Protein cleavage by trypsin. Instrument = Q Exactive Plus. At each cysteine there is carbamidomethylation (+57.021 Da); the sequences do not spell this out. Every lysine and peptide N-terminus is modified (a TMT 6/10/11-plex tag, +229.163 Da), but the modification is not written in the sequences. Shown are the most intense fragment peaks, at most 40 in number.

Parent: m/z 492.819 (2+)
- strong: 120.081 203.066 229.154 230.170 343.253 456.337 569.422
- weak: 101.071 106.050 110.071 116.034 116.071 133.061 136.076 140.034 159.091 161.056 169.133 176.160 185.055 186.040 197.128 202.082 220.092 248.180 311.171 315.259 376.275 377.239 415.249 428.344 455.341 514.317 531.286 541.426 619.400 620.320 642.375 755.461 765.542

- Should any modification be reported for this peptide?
  None.

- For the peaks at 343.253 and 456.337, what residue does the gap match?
  Between the peaks lies a gap of 113.084, matching leucine or isoleucine (L/I), for which the residue mass is 113.084.

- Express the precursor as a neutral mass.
  The neutral mass is 983.623 Da, from (m/z − 1.00728) × 2.

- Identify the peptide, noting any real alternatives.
  * IIIPVNS, fairly confident

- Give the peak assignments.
  106.050 (y1), 169.133 (PV-CO internal), 197.128 (PV internal), 202.082 (y2-H2O), 203.066 (y2-NH3), 220.092 (y2), 230.170 (cleaved tag), 311.171 (PVN internal), 315.259 (a1), 343.253 (b1), 428.344 (a2), 456.337 (b2), 541.426 (a3), 569.422 (b3), 642.375 (y6), 765.542 (b5)